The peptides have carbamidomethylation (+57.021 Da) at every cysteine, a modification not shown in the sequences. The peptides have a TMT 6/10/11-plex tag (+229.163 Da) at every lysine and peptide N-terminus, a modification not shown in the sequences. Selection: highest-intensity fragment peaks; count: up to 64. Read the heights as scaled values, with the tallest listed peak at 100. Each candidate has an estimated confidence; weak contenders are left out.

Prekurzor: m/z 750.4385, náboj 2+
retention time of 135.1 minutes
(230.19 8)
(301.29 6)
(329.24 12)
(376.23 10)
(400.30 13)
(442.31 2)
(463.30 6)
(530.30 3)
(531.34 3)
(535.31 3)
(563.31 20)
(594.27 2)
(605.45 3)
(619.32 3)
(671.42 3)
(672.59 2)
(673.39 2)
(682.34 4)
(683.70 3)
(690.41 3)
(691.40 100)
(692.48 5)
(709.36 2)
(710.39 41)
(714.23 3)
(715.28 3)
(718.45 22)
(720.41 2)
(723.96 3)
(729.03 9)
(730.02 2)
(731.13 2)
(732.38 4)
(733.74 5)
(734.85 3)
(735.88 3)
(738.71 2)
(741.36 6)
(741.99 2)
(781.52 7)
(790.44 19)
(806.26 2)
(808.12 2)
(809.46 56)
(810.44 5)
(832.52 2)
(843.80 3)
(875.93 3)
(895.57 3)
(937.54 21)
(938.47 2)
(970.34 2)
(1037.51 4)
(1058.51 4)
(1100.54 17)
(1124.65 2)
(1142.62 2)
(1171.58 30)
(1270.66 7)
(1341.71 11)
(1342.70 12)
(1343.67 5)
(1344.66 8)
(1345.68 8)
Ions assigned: 376.23: y1 +K, 463.30: y2 +S, 594.27: y3 +M, 691.40: y4 +P, 790.44: y5 +V, 937.54: y6 +F, 1100.54: y7 +Y, 1171.58: y8 +A, 329.24: b1 +V, 400.30: b2 +A, 563.31: b3 +Y, 710.39: b4 +F, 809.46: b5 +V, 1037.51: b7 +PM, 1124.65: b8 +S, 301.29: a1, 535.31: a3, 781.52: a5, 810.44: b5 M+1, 938.47: y6 M+1
Likeliest peptide: VAYFVPMSK (0.99)
Chemical formula: C66[13C]8H116N12[15N]2O16S
Matched intensity: 66%
Cleavages seen: 8 of 8
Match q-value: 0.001
Protein match: Tyrosine--tRNA ligase, cytoplasmic (YARS1, P54577)
Location: 50-58
Measured neutral mass: 1498.862 Da
Order not shown by the fragments: none

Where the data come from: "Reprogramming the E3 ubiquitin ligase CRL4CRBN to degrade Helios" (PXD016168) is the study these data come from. Sample from Homo sapiens. Experimental condition: run type: fraction series; strain: Jurkat; material: cells; health: T-cell acute lymphoblastic leukemia cell line; time: 4 hours; tmt channels: vehicle (DMSO) x3, ALV1 1 µM, ALV2 1 µM; fraction: 6. The protease used was trypsin. Spectra from Orbitrap Fusion Lumos, fragmentation method CID. Fragment tolerance: 0.5 m/z.